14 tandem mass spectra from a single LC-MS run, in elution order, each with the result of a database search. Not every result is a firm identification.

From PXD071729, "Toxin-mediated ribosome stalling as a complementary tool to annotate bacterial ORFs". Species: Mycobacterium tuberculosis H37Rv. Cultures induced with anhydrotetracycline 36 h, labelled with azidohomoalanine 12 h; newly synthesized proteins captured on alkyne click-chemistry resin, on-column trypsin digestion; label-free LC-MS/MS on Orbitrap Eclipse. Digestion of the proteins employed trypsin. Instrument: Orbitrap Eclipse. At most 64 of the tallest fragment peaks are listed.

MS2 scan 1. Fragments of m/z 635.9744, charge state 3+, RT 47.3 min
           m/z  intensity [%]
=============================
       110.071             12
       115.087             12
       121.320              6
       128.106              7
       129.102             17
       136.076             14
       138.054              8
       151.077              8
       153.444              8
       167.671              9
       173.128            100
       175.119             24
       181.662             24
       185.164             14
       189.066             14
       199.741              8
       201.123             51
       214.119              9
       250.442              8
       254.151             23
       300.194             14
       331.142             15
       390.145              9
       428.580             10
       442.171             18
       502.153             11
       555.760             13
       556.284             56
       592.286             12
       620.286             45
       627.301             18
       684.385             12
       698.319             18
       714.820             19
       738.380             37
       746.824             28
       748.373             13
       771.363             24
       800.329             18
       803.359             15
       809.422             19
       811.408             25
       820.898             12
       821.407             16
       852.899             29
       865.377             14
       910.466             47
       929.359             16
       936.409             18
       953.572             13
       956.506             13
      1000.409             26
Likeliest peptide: TVVLDDDGNEVKPGSGM[Oxidation]R with an M+1 precursor (probable, 85%); alternatively TVVLDDDGNEVKP[Oxidation]GSGMR with an M+1 precursor (unlikely, 5%)
These differ only in where the modification sits.
Chemical formula: C77H129N23O31S
Calculated mass: 1903.8946 Da
Protein's organism: Mycobacterium tuberculosis
Identified fragments (first sequence): 173.128 a2 | 175.119 y1 | 201.123 b2 | 300.194 b3 | 556.284 y6-CH4SO | 620.286 y6 | 684.385 y7-CH4SO | 714.820 y14-CH4SO++ | 746.824 y14++ | 748.373 y7 | 771.363 y15-CH4SO++ | 803.359 y15++ | 820.898 y16-CH4SO++ | 821.407 y16-CH4SO++ 13C | 852.899 y16++

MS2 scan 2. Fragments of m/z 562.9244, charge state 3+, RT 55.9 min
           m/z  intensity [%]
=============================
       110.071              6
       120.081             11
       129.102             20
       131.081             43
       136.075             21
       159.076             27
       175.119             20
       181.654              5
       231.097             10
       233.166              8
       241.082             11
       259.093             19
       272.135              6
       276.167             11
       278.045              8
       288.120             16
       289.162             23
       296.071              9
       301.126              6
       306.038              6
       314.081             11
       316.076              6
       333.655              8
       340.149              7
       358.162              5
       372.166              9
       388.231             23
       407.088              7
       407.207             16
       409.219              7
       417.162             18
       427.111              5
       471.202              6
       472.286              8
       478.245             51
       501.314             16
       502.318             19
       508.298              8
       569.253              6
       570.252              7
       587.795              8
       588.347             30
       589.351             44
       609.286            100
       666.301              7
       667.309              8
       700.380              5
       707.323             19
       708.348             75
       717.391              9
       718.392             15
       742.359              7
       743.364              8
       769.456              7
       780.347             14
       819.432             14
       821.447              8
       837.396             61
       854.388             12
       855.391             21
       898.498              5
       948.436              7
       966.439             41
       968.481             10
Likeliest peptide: YHALAGEYGGPC[Carbamidomethyl]YAR with an M+2 precursor (probable, 90%)
Chemical formula: C75H105N21O22S
Calculated mass: 1683.7464 Da
Protein's organism: Mycobacterium tuberculosis
Identified fragments: 110.071 imm(H) | 136.075 imm(Y) | 175.119 y1 | 301.126 b2 | 333.655 y5++ | 372.166 b3 | 409.219 y3 | 569.253 y4 | 570.252 y4 13C | 666.301 y5 | 667.309 y5 13C | 780.347 y7

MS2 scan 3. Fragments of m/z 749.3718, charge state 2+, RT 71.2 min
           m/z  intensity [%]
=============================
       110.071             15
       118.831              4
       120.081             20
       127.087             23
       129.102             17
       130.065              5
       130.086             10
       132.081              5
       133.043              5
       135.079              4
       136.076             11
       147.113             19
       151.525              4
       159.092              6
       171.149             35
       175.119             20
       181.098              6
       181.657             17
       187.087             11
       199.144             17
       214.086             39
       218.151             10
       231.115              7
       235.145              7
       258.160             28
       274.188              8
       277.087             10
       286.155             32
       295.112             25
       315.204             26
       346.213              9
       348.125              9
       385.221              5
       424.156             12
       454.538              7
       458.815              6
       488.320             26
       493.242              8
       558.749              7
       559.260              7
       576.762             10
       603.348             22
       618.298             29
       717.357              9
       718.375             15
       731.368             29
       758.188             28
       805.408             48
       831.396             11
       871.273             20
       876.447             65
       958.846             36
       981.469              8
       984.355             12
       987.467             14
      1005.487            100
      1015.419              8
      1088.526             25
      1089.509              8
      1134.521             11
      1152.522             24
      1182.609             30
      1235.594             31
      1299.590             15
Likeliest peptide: VVFM[Oxidation]EASDDTLVR (probable, 90%)
Chemical formula: C64H104N16O23S
Calculated mass: 1496.7181 Da
Precursor error: +7.3 ppm
Protein's organism: Mycobacterium tuberculosis
Identified fragments: 120.081 imm(F) | 171.149 a2 | 175.119 y1 | 199.144 b2 | 274.188 y2 | 277.087 int(M[Oxidation]E) | 295.112 int(FM[Oxidation]) | 346.213 b3 | 348.125 int(M[Oxidation]EA) | 424.156 int(FM[Oxidation]E) | 488.320 y4 | 576.762 y10++ | 603.348 y5 | 718.375 y6 | 805.408 y7 | 876.447 y8 | 987.467 y9-H2O | 1005.487 y9 | 1088.526 y10-CH4SO | 1134.521 y10-H2O | 1152.522 y10 | 1235.594 y11-CH4SO | 1299.590 y11

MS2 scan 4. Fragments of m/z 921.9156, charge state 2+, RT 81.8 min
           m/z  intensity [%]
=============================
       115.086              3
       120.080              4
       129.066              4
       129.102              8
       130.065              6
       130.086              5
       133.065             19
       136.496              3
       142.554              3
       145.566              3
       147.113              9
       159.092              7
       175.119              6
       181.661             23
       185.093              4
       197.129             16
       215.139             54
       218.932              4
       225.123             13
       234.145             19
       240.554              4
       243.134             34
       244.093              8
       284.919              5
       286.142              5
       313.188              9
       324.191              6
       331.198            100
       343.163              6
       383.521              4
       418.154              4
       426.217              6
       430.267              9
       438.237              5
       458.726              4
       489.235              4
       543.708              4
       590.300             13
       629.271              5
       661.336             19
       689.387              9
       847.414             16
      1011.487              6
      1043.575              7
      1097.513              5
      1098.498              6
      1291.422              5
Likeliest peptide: ELVGGEC[Carbamidomethyl]SYWAC[Carbamidomethyl]VPSK with an M+1 precursor (confident, 99%)
Chemical formula: C80H120N20O26S2
Calculated mass: 1840.8124 Da
Protein's organism: Mycobacterium tuberculosis
Identified fragments: 129.102 y1-H2O | 130.086 y1-NH3 | 147.113 y1 | 159.092 imm(W) | 185.093 int(PS) | 197.129 int(VP) | 215.139 a2 | 225.123 b2-H2O | 234.145 y2 | 243.134 b2 | 244.093 int(GGE) | 313.188 y3-H2O | 324.191 b3-H2O | 331.198 y3 | 343.163 int(VGGE) | 418.154 int(WAC[Carbamidomethyl]) | 430.267 y4 | 438.237 b5-H2O | 590.300 y5 | 629.271 y10++ | 661.336 y6 | 847.414 y7 | 1097.513 y9

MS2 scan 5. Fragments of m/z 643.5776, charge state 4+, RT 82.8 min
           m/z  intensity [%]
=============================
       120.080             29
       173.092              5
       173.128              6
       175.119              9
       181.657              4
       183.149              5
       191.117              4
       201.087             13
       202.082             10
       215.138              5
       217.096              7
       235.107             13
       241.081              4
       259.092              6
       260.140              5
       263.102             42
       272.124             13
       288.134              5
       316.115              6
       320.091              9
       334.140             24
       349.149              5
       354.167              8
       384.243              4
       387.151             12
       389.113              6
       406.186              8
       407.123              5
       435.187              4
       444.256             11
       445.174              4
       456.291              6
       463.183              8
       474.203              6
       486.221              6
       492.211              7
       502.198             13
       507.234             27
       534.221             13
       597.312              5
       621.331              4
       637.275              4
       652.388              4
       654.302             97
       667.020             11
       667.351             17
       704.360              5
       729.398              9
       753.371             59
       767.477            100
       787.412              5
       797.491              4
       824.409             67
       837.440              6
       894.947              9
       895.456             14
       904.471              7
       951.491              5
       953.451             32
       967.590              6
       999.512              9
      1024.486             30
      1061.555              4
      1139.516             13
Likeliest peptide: EELAEPLDTDGLHLGRPPADAPTR with an M+1 precursor (probable, 90%)
Chemical formula: C110H176N32O39
Calculated mass: 2569.2772 Da
Protein's organism: Mycobacterium tuberculosis
Identified fragments: 175.119 y1 | 241.081 b2-H2O | 259.092 b2 | 354.167 b3-H2O | 444.256 y4 | 667.020 y19+++ | 667.351 y19+++ 13C | 729.398 y14++ | 837.440 y16++ | 894.947 y17++ | 895.456 y17++ 13C | 951.491 y18++

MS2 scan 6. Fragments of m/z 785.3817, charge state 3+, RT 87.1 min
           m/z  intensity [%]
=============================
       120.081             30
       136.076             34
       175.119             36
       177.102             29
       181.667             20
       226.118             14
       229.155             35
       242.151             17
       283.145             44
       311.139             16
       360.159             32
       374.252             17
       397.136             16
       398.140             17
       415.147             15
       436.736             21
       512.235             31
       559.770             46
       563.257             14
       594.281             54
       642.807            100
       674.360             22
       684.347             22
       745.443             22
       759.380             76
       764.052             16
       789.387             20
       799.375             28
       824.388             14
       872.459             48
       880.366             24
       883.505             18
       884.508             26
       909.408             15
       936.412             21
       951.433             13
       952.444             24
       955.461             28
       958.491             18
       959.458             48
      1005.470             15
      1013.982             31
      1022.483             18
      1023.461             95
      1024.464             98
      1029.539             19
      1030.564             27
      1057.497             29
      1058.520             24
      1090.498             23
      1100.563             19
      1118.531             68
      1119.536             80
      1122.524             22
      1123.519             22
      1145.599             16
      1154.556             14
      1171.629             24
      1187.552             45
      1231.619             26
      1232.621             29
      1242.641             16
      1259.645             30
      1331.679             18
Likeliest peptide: FRDGSPVIMDLVSM[Oxidation]DNADAKR with an M+1 precursor (confident, 99%)
Chemical formula: C98H161N29O34S2
Calculated mass: 2352.1202 Da
Protein's organism: Mycobacterium tuberculosis
Identified fragments: 120.081 imm(F) | 175.119 y1 | 360.159 int(IMD) | 374.252 y3 | 436.736 b8++ | 512.235 y9++ | 559.770 b10++ | 563.257 b5 | 674.360 y6 | 759.380 b7 | 789.387 y7 | 872.459 b8 | 959.458 y18-NH3++ | 1023.461 y9 | 1024.464 y9 13C | 1058.520 y10-CH4SO | 1118.531 b10 | 1119.536 b10 13C | 1122.524 y10 | 1123.519 y10 13C | 1231.619 b11 | 1232.621 b11 13C

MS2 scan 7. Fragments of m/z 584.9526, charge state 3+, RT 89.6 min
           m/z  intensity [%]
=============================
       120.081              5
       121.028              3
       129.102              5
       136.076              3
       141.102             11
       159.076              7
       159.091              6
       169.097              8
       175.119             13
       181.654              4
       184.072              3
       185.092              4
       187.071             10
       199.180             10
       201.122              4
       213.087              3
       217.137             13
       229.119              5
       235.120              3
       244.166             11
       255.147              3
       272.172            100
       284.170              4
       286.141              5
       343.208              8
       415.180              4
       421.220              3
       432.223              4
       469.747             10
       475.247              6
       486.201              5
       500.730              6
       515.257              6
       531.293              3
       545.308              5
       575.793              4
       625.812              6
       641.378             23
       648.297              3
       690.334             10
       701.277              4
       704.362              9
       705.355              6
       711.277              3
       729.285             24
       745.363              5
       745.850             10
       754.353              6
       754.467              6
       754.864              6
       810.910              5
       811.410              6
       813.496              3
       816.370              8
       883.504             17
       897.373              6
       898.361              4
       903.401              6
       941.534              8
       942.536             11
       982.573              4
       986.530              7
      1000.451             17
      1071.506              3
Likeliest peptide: IPEDFPDPHDFVPAR with an M+1 precursor (likely, 75%)
Identified fragments: 120.081 imm(F) | 175.119 y1 | 343.208 y3 | 421.220 y7++ | 469.747 y8++ | 575.793 y10++

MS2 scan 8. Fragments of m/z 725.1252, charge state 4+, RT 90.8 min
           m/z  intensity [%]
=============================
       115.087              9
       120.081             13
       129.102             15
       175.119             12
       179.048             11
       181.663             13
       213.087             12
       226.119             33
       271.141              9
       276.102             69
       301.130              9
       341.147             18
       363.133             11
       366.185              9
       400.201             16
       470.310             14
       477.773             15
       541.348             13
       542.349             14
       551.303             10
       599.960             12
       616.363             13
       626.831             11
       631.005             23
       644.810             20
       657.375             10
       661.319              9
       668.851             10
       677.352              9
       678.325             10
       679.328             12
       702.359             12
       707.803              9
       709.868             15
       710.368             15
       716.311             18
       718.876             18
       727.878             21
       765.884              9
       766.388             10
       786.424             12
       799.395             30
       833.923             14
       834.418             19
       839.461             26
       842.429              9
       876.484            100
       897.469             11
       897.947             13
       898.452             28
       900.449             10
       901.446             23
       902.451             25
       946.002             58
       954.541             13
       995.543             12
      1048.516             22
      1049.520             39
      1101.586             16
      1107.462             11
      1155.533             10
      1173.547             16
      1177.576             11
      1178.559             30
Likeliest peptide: KTSVLDTVEHAATTPDQPQPYGELGLK with an M+2 precursor (probable, 90%)
Chemical formula: C127H203N33O44
Calculated mass: 2894.4662 Da
Protein's organism: Mycobacterium tuberculosis
Identified fragments: 129.102 y1-H2O | 341.147 int(PDQ) | 551.303 y10++ | 616.363 y6 | 626.831 b12++ | 668.851 b13-NH3++ | 677.352 b13++ | 718.876 b14-H2O++ | 727.878 b14++ | 833.923 b16++ | 834.418 b16++ 13C | 876.484 y8 | 897.947 b17++ | 898.452 b17++ 13C | 1101.586 y10

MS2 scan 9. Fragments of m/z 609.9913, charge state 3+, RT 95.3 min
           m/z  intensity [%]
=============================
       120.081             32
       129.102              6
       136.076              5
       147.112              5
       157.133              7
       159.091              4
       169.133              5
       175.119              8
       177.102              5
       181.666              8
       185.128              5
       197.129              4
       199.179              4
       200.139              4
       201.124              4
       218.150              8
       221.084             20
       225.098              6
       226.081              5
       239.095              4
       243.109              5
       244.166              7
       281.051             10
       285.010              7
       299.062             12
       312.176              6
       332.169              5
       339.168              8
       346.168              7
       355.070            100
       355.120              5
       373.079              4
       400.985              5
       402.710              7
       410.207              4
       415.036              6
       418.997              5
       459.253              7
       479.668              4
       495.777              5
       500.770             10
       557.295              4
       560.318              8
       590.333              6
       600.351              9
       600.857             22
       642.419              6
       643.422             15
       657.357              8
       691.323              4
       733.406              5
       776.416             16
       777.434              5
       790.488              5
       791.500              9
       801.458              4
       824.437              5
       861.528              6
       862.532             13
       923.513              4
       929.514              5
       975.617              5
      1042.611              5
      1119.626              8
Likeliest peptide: AGFSDAVHLQGGIVAWAK with an M+1 precursor (probable, 90%)
Chemical formula: C84H127N23O23
Calculated mass: 1825.9475 Da
Protein's organism: Mycobacterium tuberculosis
Identified fragments: 120.081 imm(F) | 129.102 y1-H2O | 147.112 y1 | 159.091 imm(W) | 200.139 y2-H2O | 201.124 y2-NH3 | 218.150 y2 | 590.333 y11++ | 776.416 y15++ | 801.458 y8 | 929.514 y9 | 1042.611 y10

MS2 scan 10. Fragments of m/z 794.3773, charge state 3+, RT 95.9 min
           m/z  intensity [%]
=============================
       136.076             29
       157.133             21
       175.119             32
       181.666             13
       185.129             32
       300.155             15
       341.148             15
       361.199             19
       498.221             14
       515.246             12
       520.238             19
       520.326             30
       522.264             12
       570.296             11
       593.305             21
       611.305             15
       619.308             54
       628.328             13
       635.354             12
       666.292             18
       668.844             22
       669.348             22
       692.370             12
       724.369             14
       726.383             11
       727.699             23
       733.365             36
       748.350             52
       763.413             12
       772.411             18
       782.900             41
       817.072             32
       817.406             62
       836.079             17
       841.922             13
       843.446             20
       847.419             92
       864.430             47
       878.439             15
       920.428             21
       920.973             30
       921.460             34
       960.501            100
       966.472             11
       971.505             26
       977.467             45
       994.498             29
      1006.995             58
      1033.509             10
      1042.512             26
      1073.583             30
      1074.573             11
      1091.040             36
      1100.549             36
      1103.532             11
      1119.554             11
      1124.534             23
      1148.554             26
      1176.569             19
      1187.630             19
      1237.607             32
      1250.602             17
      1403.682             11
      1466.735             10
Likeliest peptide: GHDLVAVADYSQFGSC[Carbamidomethyl]QAIWR with an M+1 precursor (confident, 99%)
Chemical formula: C105H154N30O32S
Calculated mass: 2379.1066 Da
Protein's organism: Mycobacterium tuberculosis
Identified fragments: 136.076 imm(Y) | 175.119 y1 | 361.199 y2 | 522.264 b5 | 593.305 b6 | 692.370 b7 | 763.413 b8 | 878.439 b9 | 977.467 y8 | 1124.534 y9

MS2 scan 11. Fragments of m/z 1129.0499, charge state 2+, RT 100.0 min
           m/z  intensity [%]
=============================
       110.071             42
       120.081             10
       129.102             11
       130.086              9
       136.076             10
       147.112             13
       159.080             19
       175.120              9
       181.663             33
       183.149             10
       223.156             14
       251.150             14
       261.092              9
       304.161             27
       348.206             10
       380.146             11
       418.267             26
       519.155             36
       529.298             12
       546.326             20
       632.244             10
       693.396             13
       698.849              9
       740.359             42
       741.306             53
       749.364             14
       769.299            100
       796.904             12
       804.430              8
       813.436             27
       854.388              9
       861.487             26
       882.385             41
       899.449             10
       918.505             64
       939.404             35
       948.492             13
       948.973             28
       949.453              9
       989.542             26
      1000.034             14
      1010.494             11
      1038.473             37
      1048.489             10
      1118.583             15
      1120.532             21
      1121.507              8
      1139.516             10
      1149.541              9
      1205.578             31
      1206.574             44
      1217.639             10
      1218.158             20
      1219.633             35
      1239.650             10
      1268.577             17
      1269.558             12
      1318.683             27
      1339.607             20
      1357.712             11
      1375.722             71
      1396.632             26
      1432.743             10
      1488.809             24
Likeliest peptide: C[Pyro-carbamidomethyl]DYPLHLGVTEAGPAFQGTIK (likely, 70%)
Identified fragments: 110.071 imm(H) | 120.081 imm(F) | 129.102 y1-H2O | 130.086 y1-NH3 | 136.076 imm(Y) | 147.112 y1 | 223.156 int(LH-CO) | 251.150 int(LH) | 348.206 int(PLH) | 418.267 y4 | 519.155 b4 | 529.298 y5-NH3 | 546.326 y5 | 632.244 b5 | 693.396 y6 | 741.306 a6 | 769.299 b6 | 804.430 y16-H2O++ | 813.436 y16++ | 854.388 a7 | 861.487 y8 | 882.385 b7 | 918.505 y9 | 939.404 b8 | 989.542 y10 | 1000.034 y19++ | 1038.473 b9 | 1118.583 y11 | 1120.532 p-NH3++ | 1121.507 b10-H2O | 1139.516 b10 | 1219.633 y12 | 1268.577 b11 | 1339.607 b12 | 1357.712 y14-H2O | 1375.722 y14 | 1396.632 b13 | 1488.809 y15

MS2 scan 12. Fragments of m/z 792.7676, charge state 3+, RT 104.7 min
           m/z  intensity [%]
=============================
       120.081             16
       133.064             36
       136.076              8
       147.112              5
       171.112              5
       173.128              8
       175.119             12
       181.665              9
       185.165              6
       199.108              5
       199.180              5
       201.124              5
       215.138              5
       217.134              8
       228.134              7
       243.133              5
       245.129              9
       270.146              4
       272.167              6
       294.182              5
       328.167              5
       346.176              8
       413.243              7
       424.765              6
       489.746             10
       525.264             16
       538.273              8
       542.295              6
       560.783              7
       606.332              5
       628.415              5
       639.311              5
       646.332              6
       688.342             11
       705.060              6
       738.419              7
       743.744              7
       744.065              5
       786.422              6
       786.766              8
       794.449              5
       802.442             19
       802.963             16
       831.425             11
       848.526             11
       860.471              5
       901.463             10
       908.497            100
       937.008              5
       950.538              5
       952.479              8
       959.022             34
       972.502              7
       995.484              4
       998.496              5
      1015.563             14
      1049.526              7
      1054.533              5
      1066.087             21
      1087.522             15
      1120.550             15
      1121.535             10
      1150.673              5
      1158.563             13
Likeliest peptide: FPTLTPDQAAGVITDAIVHRPR with an M+1 precursor (probable, 90%)
Chemical formula: C106H171N31O31
Calculated mass: 2374.2757 Da
Protein's organism: Mycobacterium tuberculosis
Identified fragments: 120.081 imm(F) | 171.112 int(PT-CO) | 175.119 y1 | 199.108 int(PT) | 215.138 int(TL) | 217.134 a2 | 228.134 int(AGV) | 245.129 b2 | 328.167 b3-H2O | 346.176 b3 | 413.243 int(PTLT) | 424.765 y7++ | 542.295 b5-H2O | 738.419 y14++ | 786.422 p-H2O+++ | 786.766 p-NH3+++ | 848.526 y7 | 908.497 y17++ | 959.022 y18++ | 1015.563 y19++ | 1066.087 y20++

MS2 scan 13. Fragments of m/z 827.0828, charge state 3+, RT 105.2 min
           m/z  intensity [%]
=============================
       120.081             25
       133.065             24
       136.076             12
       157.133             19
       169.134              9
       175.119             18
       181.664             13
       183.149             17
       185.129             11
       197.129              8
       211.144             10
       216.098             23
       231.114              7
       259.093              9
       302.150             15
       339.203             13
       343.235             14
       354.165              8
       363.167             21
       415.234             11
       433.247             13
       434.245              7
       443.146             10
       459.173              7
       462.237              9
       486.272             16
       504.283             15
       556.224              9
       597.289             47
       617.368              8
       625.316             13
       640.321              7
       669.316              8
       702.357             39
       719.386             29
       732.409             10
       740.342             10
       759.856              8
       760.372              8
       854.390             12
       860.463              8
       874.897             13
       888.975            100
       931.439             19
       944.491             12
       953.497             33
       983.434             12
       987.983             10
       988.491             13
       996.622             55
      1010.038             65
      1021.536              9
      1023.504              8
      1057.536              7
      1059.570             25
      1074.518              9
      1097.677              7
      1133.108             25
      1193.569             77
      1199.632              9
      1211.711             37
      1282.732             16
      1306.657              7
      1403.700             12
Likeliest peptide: ALFTAIIDDDPLPLENDHNAQR with an M+1 precursor (confident, 99%)
Chemical formula: C108H168N30O37
Calculated mass: 2477.2187 Da
Protein's organism: Mycobacterium tuberculosis
Identified fragments: 120.081 imm(F) | 157.133 a2 | 175.119 y1 | 185.129 b2 | 415.234 b4-H2O | 433.247 b4 | 443.146 int(DDDP) | 459.173 int(IDDD) | 486.272 b5-H2O | 504.283 b5 | 597.289 y10++ | 617.368 b6 | 625.316 y5 | 702.357 y12++ | 740.342 y6 | 854.390 y7 | 874.897 y15++ | 931.439 y16++ | 983.434 y8 | 987.983 y17++ | 988.491 y17++ 13C | 1023.504 y18++ | 1057.536 b10-H2O | 1193.569 y10 | 1306.657 y11 | 1403.700 y12

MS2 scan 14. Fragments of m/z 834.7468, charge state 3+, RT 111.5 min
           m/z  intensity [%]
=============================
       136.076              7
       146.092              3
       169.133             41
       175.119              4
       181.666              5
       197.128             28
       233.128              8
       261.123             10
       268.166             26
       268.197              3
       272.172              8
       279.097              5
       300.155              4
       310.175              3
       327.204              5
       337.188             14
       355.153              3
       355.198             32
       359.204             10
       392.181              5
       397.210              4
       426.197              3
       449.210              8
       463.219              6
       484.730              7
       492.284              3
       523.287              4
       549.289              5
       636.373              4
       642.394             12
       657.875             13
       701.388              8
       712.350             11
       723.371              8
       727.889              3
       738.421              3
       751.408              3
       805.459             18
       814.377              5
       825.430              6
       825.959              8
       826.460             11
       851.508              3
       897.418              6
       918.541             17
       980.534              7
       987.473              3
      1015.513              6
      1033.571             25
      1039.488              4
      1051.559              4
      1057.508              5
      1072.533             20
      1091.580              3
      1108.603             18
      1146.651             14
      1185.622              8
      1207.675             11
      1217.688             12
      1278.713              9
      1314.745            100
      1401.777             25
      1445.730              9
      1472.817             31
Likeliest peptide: GPAAESMAVTAAPYIGW[Trp->Kynurenin]LYTTAEK (possible, 40%)
Identified fragments: 136.076 imm(Y) | 426.197 b5 | 549.289 y5 | 712.350 y6 | 723.371 y12++ | 814.377 b9 | 825.430 y7 | 897.418 b10-H2O | 1015.513 y8 | 1039.488 b12-H2O | 1057.508 b12 | 1072.533 y9 | 1185.622 y10 | 1445.730 y12